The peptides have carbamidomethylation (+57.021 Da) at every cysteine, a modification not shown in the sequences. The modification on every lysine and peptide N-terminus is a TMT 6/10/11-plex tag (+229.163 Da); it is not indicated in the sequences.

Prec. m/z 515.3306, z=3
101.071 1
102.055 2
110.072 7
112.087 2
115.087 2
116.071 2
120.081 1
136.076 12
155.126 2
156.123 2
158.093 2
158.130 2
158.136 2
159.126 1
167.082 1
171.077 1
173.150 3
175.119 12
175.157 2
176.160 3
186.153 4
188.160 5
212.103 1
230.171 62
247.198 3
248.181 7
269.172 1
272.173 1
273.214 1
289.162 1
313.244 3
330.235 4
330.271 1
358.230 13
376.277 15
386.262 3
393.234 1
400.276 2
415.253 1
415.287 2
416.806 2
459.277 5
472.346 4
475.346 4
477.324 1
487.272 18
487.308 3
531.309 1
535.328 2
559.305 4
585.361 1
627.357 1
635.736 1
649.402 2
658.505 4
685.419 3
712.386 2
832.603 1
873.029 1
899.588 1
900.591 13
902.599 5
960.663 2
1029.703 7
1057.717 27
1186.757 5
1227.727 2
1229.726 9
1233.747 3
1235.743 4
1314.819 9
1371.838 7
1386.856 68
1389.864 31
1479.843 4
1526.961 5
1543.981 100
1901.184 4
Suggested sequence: QEPQKVK (confidence 0.99)
Modified residues: only the fixed ones
Molecular formula: C61[13C]12H125N14[15N]3O18
Precursor mass error: -0.2 ppm
Explained intensity: 48%
Bonds covered: 6 of 6
Protein: RNA-binding protein NOB1 (NOB1, Q9ULX3)
Residues: 105-111
Species: Homo sapiens
Measured neutral mass: 1542.970 Da
Residues whose order the peaks leave open: none
Identified fragments:
  376.277 y1
  475.346 y2
  832.603 y3
  416.806 y3^2
  960.663 y4
  1057.717 y5
  1186.757 y6
  358.230 b1
  487.272 b2
  712.386 b4
  535.328 b5^2
  330.235 a1
  459.277 a2
  1543.981 precursor
  101.071 Q immonium
  102.055 E immonium
  230.171 tag ion

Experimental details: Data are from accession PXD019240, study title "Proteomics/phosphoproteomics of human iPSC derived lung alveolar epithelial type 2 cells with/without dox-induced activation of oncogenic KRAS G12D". The origin of the sample is Homo sapiens. Proteins were subjected to digestion with trypsin. Instrument | Q Exactive HF-X. Peaks come from MaxQuant's processed lists, in which most multiply charged fragments are given as 1+.